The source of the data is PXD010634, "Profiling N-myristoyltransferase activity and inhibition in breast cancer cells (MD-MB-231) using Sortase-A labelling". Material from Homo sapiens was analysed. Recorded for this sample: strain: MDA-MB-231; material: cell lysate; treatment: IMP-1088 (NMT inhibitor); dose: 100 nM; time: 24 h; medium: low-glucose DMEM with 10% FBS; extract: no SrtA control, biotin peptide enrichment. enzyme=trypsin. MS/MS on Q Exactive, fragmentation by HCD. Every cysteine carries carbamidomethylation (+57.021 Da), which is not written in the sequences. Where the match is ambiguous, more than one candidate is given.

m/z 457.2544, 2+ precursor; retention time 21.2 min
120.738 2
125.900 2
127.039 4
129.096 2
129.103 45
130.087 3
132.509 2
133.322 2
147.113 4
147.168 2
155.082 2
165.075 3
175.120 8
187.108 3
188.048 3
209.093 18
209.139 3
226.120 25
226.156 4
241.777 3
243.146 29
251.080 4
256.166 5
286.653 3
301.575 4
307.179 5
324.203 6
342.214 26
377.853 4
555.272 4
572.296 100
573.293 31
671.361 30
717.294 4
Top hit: NKVPWNR
Conf.: 90%
Runners-up: n/a
Mods: none
Fragment assignments:
mz,ion
572.30,y4
671.36,y5
243.15,b2
342.21,b3
226.12,b2-NH3
175.12,y1
324.20,b3-H2O
555.27,y4-NH3
286.65,y4 2+